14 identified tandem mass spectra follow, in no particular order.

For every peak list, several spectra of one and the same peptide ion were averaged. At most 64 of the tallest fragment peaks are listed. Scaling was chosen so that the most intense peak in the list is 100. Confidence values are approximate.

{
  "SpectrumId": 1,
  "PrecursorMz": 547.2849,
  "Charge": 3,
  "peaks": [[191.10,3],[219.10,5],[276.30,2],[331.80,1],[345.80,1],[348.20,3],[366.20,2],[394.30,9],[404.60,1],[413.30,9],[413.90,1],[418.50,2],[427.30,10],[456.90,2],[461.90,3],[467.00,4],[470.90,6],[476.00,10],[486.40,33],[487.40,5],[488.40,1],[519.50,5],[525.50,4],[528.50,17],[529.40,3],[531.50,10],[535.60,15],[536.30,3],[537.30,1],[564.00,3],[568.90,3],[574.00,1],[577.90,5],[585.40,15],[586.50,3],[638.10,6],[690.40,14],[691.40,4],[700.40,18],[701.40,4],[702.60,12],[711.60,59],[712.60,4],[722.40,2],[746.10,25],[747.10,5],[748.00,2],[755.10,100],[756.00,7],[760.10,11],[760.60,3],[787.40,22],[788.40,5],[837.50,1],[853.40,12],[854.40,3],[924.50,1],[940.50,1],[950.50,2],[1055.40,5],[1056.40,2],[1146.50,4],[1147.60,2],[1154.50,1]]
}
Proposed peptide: MSFKPVYSDVPIEK
Conf.: 99%
PTMs: none | Calculated monoisotopic mass: 1638.8327 Da | Bonds covered: 10 of 13
Annotation:
y13^2	755.10
y12^2	711.60
y4	486.40
y13-H2O^2	746.10
y7	787.40
y6	700.40
b9^2	528.50
y5	585.40
b6	690.40
y12-H2O^2	702.60
b7	853.40
b7^2	427.30
y8^2	476.00
y7^2	394.30
b8^2	470.90
y11^2	638.10
b10^2	577.90
y7 iso1	788.40
b2	219.10
y4 iso1	487.40
b9	1055.40
y9^2	525.50
y10	1146.50
y6 iso1	701.40
b6 iso1	691.40
b7 iso1	854.40
b8-H2O^2	461.90
y5 iso1	586.50
b10-H2O^2	568.90
a2	191.10
b3-H2O	348.20
y8	950.50
b9 iso1	1056.40
y10 iso1	1147.60
b3	366.20
b8	940.50

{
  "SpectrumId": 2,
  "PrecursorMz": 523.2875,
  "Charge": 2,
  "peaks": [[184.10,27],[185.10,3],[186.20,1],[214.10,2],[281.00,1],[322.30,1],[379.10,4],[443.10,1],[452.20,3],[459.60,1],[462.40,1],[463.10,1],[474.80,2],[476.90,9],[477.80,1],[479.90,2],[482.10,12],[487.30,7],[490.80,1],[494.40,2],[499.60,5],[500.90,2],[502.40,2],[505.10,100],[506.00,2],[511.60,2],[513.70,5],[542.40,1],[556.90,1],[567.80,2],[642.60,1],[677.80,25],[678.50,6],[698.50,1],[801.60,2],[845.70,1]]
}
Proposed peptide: SIFESLPPR
Conf.: 99%
PTMs: none | Calculated monoisotopic mass: 1044.5604 Da | Bonds covered: 2 of 8
Annotation:
b2-NH3	184.10
y4	482.10
b4	476.90
b4 iso1	477.80

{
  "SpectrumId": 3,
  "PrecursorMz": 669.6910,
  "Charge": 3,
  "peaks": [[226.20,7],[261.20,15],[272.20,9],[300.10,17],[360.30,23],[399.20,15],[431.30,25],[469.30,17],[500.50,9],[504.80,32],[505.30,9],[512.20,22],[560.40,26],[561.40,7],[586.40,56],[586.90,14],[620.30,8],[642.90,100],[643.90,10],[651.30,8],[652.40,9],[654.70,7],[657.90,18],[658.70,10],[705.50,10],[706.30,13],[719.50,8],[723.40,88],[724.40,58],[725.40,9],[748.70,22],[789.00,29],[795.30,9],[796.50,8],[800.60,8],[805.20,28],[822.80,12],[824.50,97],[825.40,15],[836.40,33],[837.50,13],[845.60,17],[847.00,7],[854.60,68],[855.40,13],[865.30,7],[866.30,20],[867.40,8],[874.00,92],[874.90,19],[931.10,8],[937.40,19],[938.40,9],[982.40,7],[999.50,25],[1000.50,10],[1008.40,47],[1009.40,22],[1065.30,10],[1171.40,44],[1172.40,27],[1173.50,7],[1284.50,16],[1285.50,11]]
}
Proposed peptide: WLVIPDAAAAYIYEAVNK
Conf.: 99%
PTMs: none | Calculated monoisotopic mass: 2006.0513 Da | Bonds covered: 14 of 17
Annotation:
b15^2	824.50
b16^2	874.00
y6	723.40
y16^2	854.60
b11^2	586.40
b10	1008.40
b11	1171.40
y7	836.40
b10^2	504.80
b14^2	789.00
y15^2	805.20
b11 iso1	1172.40
y5	560.40
y4	431.30
y8	999.50
y3	360.30
b10 iso1	1009.40
y14^2	748.70
b4	512.20
b8	866.30
b9	937.40
b9^2	469.30
b2	300.10
y16-H2O^2	845.60
b12	1284.50
y2	261.20
b3	399.20
y6-NH3 or b6-H2O	706.30
y7 iso1	837.50
b12 iso1	1285.50
y8 iso1	1000.50
y8^2	500.50
b7	795.30
a2	272.20
b9 iso1	938.40
b8 iso1	867.40
b17^2	931.10
y5 iso1	561.40
y8-NH3	982.40

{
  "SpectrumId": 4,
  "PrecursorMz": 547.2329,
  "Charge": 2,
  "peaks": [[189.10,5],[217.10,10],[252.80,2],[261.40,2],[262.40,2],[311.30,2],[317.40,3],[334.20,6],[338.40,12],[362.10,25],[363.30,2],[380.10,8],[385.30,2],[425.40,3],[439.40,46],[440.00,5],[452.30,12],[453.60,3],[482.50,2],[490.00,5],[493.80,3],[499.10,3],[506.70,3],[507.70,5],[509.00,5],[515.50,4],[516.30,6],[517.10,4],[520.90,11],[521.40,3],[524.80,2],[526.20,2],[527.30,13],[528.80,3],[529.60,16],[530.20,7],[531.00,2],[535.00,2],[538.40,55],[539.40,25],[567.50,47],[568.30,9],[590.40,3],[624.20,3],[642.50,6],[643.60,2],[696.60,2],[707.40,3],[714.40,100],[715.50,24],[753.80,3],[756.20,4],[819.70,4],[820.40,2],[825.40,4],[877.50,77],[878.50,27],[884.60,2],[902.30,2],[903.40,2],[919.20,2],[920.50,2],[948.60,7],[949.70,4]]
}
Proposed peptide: DTYFDNYR
Conf.: 99%
PTMs: none | Calculated monoisotopic mass: 1092.4512 Da | Bonds covered: 5 of 7
Annotation:
y5	714.40
y6	877.50
parent-H2O^2	538.40
y4	567.50
y6^2	439.40
y6 iso1	878.50
b3-H2O	362.10
y5 iso1	715.50
b4	527.30
y3	452.30
y2	338.40
b2	217.10
b3	380.10
b5	642.50
a2	189.10
b5-H2O	624.20
b3-H2O iso1	363.30
b7-NH3	902.30
b5 iso1	643.60

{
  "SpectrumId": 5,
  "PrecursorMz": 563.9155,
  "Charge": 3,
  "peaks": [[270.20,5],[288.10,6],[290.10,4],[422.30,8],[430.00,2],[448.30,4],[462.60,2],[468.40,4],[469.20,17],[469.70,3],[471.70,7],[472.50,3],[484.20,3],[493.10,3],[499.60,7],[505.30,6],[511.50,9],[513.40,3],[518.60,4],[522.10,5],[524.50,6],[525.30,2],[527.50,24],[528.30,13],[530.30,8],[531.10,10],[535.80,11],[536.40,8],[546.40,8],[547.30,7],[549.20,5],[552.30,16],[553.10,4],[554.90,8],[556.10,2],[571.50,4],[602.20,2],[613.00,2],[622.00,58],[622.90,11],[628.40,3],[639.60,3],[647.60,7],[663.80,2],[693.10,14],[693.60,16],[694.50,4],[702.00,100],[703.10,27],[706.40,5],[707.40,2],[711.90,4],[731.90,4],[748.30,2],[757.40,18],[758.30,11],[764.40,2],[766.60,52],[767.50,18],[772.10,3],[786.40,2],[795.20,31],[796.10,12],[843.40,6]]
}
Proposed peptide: TGEC[+57.0215]TAQVHMNNAEK
Conf.: 99%
PTMs: carbamidomethylation on C4 | Calculated monoisotopic mass: 1688.7247 Da | Bonds covered: 9 of 14
Annotation:
y12^2	702.00
y11^2	622.00
y13^2	766.60
y14^2	795.20
y13-H2O^2	757.40
y9^2	535.80
b5-H2O	531.10
y13^3	511.50
y7^2	422.30
y7	843.40
b5	549.20
y6	706.40
b7	748.30
y6 iso1	707.40

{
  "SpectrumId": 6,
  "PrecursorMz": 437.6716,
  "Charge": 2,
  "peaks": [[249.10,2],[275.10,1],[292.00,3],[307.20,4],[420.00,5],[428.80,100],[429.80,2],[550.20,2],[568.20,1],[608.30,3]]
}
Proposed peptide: EHDGEC[+57.0215]K
Conf.: 90%
PTMs: carbamidomethylation on C6 | Calculated monoisotopic mass: 873.3287 Da | Bonds covered: 2 of 6
Annotation:
parent-H2O^2	428.80
y2	307.20
y5	608.30
b5-H2O	550.20
b5	568.20

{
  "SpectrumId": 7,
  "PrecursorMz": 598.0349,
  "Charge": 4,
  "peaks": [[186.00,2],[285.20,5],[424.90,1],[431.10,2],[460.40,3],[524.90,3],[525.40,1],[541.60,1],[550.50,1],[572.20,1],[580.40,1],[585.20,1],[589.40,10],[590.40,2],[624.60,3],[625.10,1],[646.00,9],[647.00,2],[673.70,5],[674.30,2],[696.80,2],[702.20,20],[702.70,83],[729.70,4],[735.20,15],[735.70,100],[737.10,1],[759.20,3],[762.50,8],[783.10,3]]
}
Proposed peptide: NAVSFGHSWILEEAPC[+57.0215]RGAC[+57.0215]K
Conf.: 99%
PTMs: carbamidomethylation on C16 and carbamidomethylation on C20 | Calculated monoisotopic mass: 2388.1103 Da | Bonds covered: 8 of 20
Annotation:
y19^3 or b13^2	735.70
y12^2	702.20
y10^2	589.40
y11^2	646.00
b14-H2O^2	762.50
y17^3	673.70
b3	285.20
y16^3	624.60
y20^3	759.20
y8^2	460.40

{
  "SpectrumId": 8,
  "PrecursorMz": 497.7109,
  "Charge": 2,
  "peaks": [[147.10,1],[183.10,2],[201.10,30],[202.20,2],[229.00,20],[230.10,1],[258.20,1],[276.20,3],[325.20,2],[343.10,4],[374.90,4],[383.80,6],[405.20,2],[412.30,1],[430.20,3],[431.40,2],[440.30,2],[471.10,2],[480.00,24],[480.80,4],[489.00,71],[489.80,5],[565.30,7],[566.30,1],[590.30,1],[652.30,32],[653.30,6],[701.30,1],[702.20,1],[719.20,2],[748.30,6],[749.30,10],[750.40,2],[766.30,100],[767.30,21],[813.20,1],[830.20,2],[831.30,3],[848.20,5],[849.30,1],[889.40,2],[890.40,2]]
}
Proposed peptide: DLNSC[+57.0215]EEK
Conf.: 99%
PTMs: carbamidomethylation on C5 | Calculated monoisotopic mass: 993.4073 Da | Bonds covered: 7 of 7
Annotation:
y6	766.30
parent-H2O^2	489.00
y5	652.30
a2	201.10
y6 iso1	767.30
b2	229.00
y6-NH3	749.30
y4	565.30
y6^2	383.80
y6-H2O	748.30
y5 iso1	653.30
b7	848.20
b3	343.10
b4	430.20
y2	276.20
b7-NH3	831.30
y7^2	440.30
b6	719.20
y3	405.20
y6-NH3 iso1	750.40
b7-H2O	830.20
b7 iso1	849.30
y4 iso1	566.30

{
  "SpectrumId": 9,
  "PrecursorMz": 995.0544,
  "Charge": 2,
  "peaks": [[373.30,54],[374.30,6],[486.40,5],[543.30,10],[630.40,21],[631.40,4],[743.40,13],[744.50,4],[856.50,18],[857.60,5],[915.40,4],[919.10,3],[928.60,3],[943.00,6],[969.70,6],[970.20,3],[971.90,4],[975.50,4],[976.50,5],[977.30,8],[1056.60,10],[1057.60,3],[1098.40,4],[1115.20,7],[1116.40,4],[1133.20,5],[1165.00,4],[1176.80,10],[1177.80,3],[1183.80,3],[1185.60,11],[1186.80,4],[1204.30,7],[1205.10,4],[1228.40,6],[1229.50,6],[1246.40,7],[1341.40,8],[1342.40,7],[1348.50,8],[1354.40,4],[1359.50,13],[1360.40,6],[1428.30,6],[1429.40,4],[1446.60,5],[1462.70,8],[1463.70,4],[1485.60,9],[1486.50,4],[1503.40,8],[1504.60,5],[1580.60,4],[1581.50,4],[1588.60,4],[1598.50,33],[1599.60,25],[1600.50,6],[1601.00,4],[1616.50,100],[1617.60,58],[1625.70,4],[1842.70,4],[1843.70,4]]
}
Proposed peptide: TRTAEALNLDAALFELLK
Conf.: 90%
PTMs: none | Calculated monoisotopic mass: 1988.0942 Da | Bonds covered: 5 of 17
Annotation:
b15	1616.50
b15 iso1	1617.60
y3	373.30
b15-H2O	1598.50
b15-H2O iso1	1599.60
b6	630.40
b16-H2O^2	856.50
y12	1359.50
b7	743.40
b10^2	543.30
y3 iso1	374.30
y12 iso1	1360.40
b17 iso1	1843.70
b17	1842.70
b7 iso1	744.50

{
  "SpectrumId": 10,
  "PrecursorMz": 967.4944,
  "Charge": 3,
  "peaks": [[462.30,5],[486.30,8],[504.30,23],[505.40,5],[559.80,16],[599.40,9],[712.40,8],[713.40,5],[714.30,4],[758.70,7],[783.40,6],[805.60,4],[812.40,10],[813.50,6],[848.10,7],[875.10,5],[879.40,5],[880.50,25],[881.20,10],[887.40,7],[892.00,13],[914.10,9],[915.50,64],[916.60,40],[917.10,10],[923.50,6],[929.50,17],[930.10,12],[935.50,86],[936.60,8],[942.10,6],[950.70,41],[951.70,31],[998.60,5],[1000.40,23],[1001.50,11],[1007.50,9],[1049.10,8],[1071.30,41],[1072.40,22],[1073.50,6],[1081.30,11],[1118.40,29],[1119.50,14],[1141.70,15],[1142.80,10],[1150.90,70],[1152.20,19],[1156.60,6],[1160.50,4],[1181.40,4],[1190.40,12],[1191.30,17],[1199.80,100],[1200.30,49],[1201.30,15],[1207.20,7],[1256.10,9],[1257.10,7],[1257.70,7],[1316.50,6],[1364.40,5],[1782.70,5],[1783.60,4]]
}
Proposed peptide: AALLEELFLAPVC[+57.0215]QQVPAWM[+15.9949]DDVLR
Conf.: 90%
PTMs: carbamidomethylation on C13 and oxidation on M20 | Calculated monoisotopic mass: 2899.4612 Da | Bonds covered: 6 of 24
Annotation:
b21^2	1199.80
y15^2	915.50
b10	1071.30
y16^2	950.70
y9	1118.40
b9	1000.40
b10 iso1	1072.40
b21-H2O^2	1191.30
y9^2	559.80
y9 iso1	1119.50
b16^2	892.00
b9 iso1	1001.50
y18^2	1081.30
y17^2	1007.50
a7	712.40
b8	887.40
y17-H2O^2	998.60
b16	1782.70
b16 iso1	1783.60

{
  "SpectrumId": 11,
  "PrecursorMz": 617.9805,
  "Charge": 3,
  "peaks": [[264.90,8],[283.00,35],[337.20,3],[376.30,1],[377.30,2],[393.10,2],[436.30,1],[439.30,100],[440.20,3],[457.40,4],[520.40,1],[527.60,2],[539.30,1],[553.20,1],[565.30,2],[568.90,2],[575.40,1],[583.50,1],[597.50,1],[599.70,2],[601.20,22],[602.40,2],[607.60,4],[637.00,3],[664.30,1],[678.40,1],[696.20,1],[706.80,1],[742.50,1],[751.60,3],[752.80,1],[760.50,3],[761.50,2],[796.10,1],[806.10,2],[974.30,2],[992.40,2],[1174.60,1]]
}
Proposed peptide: AFHTTTSNNSLLM[+15.9949]TGLK
Conf.: 90%
PTMs: oxidation on M13 | Calculated monoisotopic mass: 1850.9196 Da | Bonds covered: 3 of 16
Annotation:
b4-H2O or y8^2	439.30
y5^2	283.00
b4	457.40
y5	565.30
b9	974.30

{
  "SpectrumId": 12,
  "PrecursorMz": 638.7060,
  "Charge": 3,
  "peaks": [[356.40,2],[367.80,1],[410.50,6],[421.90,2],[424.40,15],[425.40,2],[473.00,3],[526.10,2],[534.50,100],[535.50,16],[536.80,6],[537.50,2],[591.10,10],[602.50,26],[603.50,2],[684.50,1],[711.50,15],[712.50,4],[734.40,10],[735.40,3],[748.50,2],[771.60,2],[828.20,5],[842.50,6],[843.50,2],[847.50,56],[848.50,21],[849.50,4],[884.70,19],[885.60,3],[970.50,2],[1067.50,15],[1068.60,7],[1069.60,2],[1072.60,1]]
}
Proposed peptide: YRFPAVLPQMPLQLIK
Conf.: 99%
PTMs: none | Calculated monoisotopic mass: 1913.0961 Da | Bonds covered: 8 of 15
Annotation:
y9^2	534.50
b7	847.50
b10^2	602.50
b7 iso1	848.50
b15^2	884.70
y9	1067.50
b7^2	424.40
y6	711.50
y10^2	591.10
b6	734.40
y9 iso1	1068.60
y7	842.50
b9^2	536.80
b14^2	828.20
y6 iso1	712.50
b6 iso1	735.40
b8^2	473.00
b13^2	771.60
y7 iso1	843.50
y8	970.50
b9	1072.60

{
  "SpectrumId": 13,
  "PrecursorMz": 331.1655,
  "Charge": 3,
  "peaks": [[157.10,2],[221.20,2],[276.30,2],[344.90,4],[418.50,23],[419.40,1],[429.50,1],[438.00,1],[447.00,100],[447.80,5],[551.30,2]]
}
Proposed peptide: VGFHC[+57.0215]FPK
Conf.: 99%
PTMs: carbamidomethylation on C5 | Calculated monoisotopic mass: 990.4746 Da | Bonds covered: 4 of 7
Annotation:
y7^2	447.00
y6^2	418.50
y5^2	344.90
y4	551.30
b2	157.10

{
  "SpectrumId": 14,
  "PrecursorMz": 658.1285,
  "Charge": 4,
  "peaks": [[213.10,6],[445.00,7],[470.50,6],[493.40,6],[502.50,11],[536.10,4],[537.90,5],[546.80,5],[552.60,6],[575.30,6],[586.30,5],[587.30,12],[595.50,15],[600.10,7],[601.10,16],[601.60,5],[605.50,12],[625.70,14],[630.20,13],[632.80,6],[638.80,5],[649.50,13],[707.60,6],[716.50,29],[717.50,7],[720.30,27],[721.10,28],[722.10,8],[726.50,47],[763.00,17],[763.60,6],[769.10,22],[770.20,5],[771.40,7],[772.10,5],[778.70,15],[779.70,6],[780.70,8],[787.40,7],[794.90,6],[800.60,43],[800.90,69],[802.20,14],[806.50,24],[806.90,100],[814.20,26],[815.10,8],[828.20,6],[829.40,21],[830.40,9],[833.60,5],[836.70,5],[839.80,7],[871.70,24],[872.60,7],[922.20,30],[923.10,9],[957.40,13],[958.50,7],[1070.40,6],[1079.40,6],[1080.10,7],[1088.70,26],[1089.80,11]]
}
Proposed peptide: IVLKPVHTDADIEKIQLEIQAGAK
Conf.: 99%
PTMs: none | Calculated monoisotopic mass: 2628.4851 Da | Bonds covered: 11 of 23
Annotation:
y22^3	806.90
y20^3	726.50
y22-H2O^3	800.60
y17^2	922.20
b13^2 or y7	716.50
y13^2	721.10
y15^2	814.20
y20^2	1088.70
y16^2	871.70
y8	829.40
b16^3	601.10
b11^2	595.50
y14^2	778.70
y9	957.40
y6	587.30
b9^2	502.50
y8 iso1	830.40
b14^2	780.70
b7	787.40
y9 iso1	958.50
b2	213.10
b10^2	537.90

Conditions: Organism: Gallus gallus. Peptide fragmentation: CID. Fragment tolerance: 0.5 m/z.